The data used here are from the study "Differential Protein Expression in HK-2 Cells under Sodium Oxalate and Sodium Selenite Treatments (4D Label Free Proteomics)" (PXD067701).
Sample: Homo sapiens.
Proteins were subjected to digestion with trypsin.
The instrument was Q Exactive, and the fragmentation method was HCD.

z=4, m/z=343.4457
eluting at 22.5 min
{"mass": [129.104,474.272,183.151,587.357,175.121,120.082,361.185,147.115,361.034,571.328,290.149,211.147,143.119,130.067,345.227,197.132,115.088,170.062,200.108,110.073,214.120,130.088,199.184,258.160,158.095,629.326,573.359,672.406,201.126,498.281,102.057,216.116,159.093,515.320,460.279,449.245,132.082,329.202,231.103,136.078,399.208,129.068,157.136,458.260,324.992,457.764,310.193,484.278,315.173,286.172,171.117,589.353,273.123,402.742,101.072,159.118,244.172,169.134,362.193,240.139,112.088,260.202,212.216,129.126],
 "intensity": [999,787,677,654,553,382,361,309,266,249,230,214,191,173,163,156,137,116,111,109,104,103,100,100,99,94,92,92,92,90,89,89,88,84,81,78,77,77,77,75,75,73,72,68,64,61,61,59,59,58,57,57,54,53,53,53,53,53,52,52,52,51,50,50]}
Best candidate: KEWDLKPIADR
Confidence: confident, 99%
Chemical formula: C62H99N17O18
Theoretical neutral mass: 1369.7354 Da
Precursor mass error: +13.3 ppm
Share of listed intensity explained: 27%
Bond coverage: 5 of 10
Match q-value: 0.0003
Source protein: Delta-1-pyrroline-5-carboxylate dehydrogenase, mitochondrial (ALDH4A1, P30038)
Position in protein: 114-124
Neutral mass: 1369.754 Da
Order not shown by the fragments: K1-K6
Fragment matches: 102.057 is imm(E) | 112.088 is imm(R-17) | 158.095 is y1-17 | 159.093 is imm(W) | 175.121 is y1 | 240.139 is b2-18 | 273.123 is y2-17 | 286.172 is y5^2+ | 290.149 is y2 | 361.185 is y3 | 449.245 is b7^2+ | 474.272 is y4 | 571.328 is y5